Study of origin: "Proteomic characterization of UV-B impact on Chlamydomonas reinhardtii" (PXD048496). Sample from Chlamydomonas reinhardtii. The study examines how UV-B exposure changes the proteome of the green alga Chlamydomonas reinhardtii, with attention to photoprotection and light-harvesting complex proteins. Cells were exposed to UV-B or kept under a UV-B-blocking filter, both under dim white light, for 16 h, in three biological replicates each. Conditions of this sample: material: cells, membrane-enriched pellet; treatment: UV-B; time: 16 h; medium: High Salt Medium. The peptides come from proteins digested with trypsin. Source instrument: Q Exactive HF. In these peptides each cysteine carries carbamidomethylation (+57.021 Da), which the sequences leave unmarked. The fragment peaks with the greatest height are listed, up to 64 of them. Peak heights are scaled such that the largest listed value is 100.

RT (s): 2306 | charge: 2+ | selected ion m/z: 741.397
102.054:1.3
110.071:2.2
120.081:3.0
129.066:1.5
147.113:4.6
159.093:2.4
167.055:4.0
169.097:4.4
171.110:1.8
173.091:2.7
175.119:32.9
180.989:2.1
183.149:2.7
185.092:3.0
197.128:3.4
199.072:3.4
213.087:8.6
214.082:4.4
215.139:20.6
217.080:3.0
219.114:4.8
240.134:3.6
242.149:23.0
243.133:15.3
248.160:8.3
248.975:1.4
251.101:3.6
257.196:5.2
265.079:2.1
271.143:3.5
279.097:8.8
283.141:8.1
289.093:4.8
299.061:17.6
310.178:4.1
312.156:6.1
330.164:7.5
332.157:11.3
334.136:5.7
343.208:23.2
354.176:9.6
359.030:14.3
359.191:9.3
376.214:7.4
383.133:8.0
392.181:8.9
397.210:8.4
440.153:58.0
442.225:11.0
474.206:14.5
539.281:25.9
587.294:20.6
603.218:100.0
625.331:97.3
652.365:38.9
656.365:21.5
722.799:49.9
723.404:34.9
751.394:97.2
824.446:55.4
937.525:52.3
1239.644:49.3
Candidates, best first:
1. LESSGALTALYQTK (firm, 99%)
Modified residues: none; Monoisotopic mass: 1480.7773 Da; Matched intensity: 34%; Backbone bonds with an ion: 10 of 13; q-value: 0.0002; Protein's organism: Chlamydomonas reinhardtii; Measured neutral mass: 1480.779 Da; Order not fixed by the main ion series: L1-E2, S4-A6
Labelled peaks:
y1 147.113
y2 248.160
y3 376.214
y4 539.281
y5 652.365
y6 723.404
y7 824.446
y8 937.525
y12 1239.644
b2 243.133
b3 330.164
y3-17 359.191
b3-18 312.156
a2 215.139
internal GAL 242.149
imm. E 102.054